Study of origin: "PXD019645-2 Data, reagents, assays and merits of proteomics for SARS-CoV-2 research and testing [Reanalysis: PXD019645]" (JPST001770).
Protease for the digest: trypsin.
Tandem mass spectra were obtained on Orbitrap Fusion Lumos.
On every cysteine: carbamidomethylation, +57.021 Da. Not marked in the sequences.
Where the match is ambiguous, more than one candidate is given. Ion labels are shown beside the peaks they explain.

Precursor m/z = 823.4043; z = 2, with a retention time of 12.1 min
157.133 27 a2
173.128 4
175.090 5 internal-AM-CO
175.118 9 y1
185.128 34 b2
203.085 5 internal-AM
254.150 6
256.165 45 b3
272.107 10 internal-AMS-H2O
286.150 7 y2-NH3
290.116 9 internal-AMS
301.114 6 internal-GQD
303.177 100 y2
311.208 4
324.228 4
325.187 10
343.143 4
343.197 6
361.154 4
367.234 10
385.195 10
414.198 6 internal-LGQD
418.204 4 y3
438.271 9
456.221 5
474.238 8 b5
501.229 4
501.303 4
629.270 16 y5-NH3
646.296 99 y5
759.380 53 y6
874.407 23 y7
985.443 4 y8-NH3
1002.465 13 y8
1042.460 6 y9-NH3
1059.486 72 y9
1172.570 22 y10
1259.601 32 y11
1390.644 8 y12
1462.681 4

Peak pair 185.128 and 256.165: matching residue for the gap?
The interval measures 71.037 and matches alanine (A), residue mass 71.037.

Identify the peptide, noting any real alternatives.
AIAMSLGQDIPMDQR, firm, 99%